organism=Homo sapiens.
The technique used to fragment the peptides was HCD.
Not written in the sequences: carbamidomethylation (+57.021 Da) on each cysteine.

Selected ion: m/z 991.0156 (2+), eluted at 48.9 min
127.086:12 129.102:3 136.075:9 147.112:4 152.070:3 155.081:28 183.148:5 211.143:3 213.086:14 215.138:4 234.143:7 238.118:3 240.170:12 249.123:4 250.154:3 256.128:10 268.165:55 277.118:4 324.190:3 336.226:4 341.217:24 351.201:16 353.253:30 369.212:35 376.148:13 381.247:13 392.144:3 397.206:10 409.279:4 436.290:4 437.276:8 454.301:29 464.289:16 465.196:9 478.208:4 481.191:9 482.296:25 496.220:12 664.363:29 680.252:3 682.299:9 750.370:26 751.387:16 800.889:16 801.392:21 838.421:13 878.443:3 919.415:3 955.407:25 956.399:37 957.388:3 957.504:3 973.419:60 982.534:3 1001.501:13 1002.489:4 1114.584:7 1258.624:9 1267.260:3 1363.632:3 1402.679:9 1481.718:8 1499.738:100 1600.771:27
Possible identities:
1. GPLITPGSGSIYSSPGLYSK (confidence 99%)
Formula: C90H141N21O29; Calculated mass: 1980.0204 Da; Share of listed intensity explained: 66%; Source protein: Fermitin family homolog 2 (FERMT2, Q96AC1); Position in protein: 168-187; Residues the ladder does not order: G1-P2, G7-S8, G9-S10, I11-Y12, P15-L17
Identified fragments:
* 127.086 = a2
* 129.102 = y1-H2O
* 136.075 = immonium Y
* 147.112 = y1
* 155.081 = b2
* 183.148 = internal PL-CO
* 211.143 = internal PL
* 215.138 = internal IT
* 234.143 = y2
* 238.118 = internal TPG-H2O
* 240.170 = a3
* 250.154 = b3-H2O
* 256.128 = internal TPG
* 268.165 = b3
* 353.253 = a4
* 369.212 = internal ITPG
* 381.247 = b4
* 397.206 = y3
* 454.301 = a5
* 464.289 = b5-H2O
* 482.296 = b5
* 664.363 = y6
* 750.370 = y15 2+
* 751.387 = y7
* 800.889 = y16 2+
* 801.392 = y16 2+ isotope
* 838.421 = y8
* 1114.584 = y10
* 1258.624 = y12
* 1402.679 = y14
* 1481.718 = y15-H2O
* 1499.738 = y15
* 1600.771 = y16